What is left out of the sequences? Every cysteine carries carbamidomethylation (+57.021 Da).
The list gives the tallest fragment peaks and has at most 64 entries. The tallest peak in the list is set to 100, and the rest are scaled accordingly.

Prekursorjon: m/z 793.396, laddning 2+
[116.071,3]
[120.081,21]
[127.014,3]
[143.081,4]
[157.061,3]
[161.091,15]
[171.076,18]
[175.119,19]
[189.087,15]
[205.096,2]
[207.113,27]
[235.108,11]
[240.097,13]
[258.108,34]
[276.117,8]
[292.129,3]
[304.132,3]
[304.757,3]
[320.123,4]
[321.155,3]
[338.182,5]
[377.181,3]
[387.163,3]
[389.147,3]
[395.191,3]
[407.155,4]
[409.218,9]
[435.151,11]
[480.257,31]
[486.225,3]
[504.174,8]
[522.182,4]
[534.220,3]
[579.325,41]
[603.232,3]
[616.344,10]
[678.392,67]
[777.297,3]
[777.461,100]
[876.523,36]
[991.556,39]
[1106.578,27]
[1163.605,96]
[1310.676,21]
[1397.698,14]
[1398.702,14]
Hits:
1) TSAYGDDVVVVAAYR, 99%
Modifications: none
Calculated monoisotopic mass: 1584.7784 Da
Explained intensity: 77%
Precursor neutral mass: 1584.777 Da
Ion assignments: 777.461 y7 | 1163.605 y11 | 678.392 y6 | 579.325 y5 | 991.556 y9 | 876.523 y8 | 480.257 y4 | 207.113 AY-CO internal | 1106.578 y10 | 175.119 y1 | 171.076 b2-H2O | 189.087 b2 | 161.091 a2 | 1398.702 y13+i | 1397.698 y13 | 235.108 AY internal | 409.218 y3 | 338.182 y2 | 143.081 AA internal | 407.155 AYGD internal | 321.155 y2-NH3 | 292.129 AYG internal

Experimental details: The proteins were cleaved with trypsin. The mass spectrometer used for acquisition was Q Exactive.